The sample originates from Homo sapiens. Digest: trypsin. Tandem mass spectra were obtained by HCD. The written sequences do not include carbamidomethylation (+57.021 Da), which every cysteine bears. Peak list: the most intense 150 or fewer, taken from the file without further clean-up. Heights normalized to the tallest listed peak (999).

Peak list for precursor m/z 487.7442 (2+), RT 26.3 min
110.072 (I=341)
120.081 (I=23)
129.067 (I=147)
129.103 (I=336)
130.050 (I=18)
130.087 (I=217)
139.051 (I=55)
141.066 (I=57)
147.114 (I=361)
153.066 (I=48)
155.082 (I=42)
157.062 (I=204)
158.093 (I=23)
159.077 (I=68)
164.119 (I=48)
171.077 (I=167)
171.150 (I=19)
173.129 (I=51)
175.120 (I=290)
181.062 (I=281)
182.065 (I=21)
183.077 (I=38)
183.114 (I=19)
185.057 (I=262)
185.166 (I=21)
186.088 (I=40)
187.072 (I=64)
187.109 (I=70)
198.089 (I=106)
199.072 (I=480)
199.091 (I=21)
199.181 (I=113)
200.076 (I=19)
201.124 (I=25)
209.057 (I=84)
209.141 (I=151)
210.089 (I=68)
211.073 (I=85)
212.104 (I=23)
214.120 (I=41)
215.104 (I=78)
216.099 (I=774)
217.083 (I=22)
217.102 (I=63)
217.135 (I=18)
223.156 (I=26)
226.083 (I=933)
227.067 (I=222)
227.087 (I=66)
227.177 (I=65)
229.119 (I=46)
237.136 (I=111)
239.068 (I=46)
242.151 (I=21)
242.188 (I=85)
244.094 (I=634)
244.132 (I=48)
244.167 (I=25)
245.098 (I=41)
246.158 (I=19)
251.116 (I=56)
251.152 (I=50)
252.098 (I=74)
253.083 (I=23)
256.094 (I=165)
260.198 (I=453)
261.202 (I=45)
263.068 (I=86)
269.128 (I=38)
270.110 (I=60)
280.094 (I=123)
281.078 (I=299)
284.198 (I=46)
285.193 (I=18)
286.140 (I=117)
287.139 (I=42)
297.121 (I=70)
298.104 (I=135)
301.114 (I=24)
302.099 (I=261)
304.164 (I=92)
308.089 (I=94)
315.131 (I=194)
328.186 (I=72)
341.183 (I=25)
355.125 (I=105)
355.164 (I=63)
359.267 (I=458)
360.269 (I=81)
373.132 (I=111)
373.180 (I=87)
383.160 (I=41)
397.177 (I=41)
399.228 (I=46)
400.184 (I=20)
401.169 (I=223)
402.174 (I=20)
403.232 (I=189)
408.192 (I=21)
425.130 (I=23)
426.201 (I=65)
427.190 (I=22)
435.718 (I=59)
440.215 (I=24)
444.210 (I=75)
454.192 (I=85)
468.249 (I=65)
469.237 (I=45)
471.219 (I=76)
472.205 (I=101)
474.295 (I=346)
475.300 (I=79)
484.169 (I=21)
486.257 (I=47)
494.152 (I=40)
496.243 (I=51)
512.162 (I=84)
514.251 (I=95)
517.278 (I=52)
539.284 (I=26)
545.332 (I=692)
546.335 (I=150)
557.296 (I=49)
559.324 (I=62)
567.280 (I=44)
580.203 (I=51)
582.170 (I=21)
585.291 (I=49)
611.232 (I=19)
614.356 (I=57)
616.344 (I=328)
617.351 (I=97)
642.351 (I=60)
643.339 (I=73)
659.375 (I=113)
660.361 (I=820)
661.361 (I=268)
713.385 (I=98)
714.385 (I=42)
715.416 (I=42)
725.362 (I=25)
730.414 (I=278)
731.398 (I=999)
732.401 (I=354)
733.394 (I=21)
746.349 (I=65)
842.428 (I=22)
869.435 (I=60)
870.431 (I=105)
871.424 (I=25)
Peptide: NEAN[+0.9840]ADVLK
Confidence: secure, 99%
Other candidates: nothing close
Monoisotopic mass: 973.4716 Da | Error: +2.3 ppm | Matched intensity: 55% | Backbone bonds with an ion: 7 of 8 | Taxon: Homo sapiens | Precursor neutral mass: 973.474 Da
Fragment assignments:
- 731.398: y7
- 226.083: b2-18
- 660.361: y6
- 216.099: a2
- 545.332: y5
- 244.094: b2
- 359.267: y3
- 260.198: y2
- 147.114: y1
- 732.401: y7 M+1
- 474.295: y4
- 129.103: y1-18
- 661.361: y6 M+1
- 302.099: N[+0.9840]AD internal
- 401.169: N[+0.9840]ADV internal
- 227.067: b2-17
- 130.087: y1-17
- 315.131: b3
- 546.335: y5 M+1
- 298.104: b3-17
- 286.140: ADV internal
- 713.385: y7-18
- 242.188: y2-18
- 360.269: y3 M+1
- 475.300: y4 M+1
- 215.104: DV internal
- 643.339: y6-17
- 328.186: DVL internal
- 297.121: b3-18
- 187.109: DV-28 internal
- 159.077: AN[+0.9840]-28 internal
- 227.087: b2-18 M+1
- 187.072: AN[+0.9840] internal
- 217.102: a2 M+1
- 642.351: y6-18
- 399.228: ADVL internal
- 261.202: y2 M+1
- 287.139: a3
- 714.385: y7-18 M+1
- 245.098: b2 M+1
- 842.428: y8-18
- 484.169: b5-17
- 402.174: N[+0.9840]ADV internal M+1